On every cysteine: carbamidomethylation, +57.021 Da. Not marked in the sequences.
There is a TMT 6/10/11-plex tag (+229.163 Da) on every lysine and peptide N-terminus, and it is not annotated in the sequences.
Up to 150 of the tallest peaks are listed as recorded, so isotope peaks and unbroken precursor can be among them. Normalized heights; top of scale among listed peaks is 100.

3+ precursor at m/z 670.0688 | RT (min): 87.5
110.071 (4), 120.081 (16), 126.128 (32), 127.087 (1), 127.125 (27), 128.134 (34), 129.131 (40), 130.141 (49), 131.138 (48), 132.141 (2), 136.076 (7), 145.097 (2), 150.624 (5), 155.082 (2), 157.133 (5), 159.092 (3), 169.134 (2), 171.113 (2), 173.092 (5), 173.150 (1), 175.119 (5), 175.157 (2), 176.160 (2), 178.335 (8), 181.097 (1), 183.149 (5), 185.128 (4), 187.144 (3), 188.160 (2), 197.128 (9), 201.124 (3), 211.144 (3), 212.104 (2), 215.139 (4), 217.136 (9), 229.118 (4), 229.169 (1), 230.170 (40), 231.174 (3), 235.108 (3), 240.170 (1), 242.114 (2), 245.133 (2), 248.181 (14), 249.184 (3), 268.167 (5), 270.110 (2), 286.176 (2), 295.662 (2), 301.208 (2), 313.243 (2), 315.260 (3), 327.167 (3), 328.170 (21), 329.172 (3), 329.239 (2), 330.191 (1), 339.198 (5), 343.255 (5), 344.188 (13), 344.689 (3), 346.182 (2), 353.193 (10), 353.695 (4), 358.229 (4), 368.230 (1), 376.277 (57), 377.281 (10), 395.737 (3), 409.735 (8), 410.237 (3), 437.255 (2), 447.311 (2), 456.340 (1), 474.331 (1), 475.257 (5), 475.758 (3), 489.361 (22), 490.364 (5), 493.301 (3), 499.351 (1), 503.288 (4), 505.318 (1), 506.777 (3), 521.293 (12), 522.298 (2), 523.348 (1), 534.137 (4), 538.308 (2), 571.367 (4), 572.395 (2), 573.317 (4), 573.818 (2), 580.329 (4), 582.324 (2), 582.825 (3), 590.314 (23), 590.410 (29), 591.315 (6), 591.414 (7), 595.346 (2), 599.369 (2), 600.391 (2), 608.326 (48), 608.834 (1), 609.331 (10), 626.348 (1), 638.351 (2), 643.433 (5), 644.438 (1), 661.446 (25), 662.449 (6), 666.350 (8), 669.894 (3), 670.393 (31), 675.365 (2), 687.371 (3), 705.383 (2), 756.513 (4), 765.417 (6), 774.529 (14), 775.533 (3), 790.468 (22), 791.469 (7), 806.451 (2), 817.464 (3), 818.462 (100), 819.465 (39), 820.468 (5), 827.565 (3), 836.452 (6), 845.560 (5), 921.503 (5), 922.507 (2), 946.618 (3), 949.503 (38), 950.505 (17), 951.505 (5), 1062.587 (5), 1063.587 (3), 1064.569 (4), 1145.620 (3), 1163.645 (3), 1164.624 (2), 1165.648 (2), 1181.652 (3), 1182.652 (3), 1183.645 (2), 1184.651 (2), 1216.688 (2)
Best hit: AGYSPIMLTALATLK - 99%
Elemental formula: C87[13C]8H160N18[15N]2O24S
Calculated monoisotopic mass: 2007.1844 Da
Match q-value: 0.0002
Protein's organism: Homo sapiens
Measured neutral mass: 2007.185 Da
Fragment matches:
126.128	reporter
127.125	reporter
128.134	reporter
129.131	reporter
130.141	reporter
131.138	reporter
132.141	reporter M+1
136.076	imm(Y)
145.097	internal-TA-CO
155.082	internal-TA-H2O
157.133	internal-AL-CO
173.092	internal-TA
183.149	internal-PI-CO
185.128	internal-AL
187.144	internal-LT-CO
197.128	internal-LT-H2O
211.144	internal-PI
215.139	internal-LT
217.136	internal-IM-CO
230.170	intact tag
231.174	intact tag M+1
245.133	internal-IM
268.167	internal-LTA-H2O
286.176	internal-LTA
301.208	b1
328.170	internal-MLT-H2O
329.172	internal-MLT-H2O M+1
346.182	internal-MLT
358.229	b2
376.277	y1
377.281	y1 M+1
489.361	y2
490.364	y2 M+1
493.301	a3
503.288	b3-H2O
521.293	b3
522.298	b3 M+1
572.395	y3-H2O
580.329	a4
590.314	b4-H2O
590.410	y3
591.315	b4-H2O M+1
591.414	y3 M+1
608.326	b4
609.331	b4 M+1
643.433	y4-H2O
644.438	y4-H2O M+1
661.446	y4
662.449	y4 M+1
687.371	b5-H2O
705.383	b5
756.513	y5-H2O
774.529	y5
775.533	y5 M+1
790.468	a6
791.469	a6 M+1
818.462	b6
819.465	b6 M+1
820.468	b6 M+2
827.565	y6-H2O
845.560	y6
921.503	a7
922.507	a7 M+1
946.618	y7
949.503	b7
950.505	b7 M+1
951.505	b7 M+2
1062.587	b8
1063.587	b8 M+1
1145.620	b9-H2O
1163.645	b9

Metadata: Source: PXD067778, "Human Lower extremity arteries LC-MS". Material from Homo sapiens was analysed. Sample conditions: material: lower extremity artery. The protease used was trypsin. Data were collected with HCD fragmentation on TripleTOF 5600.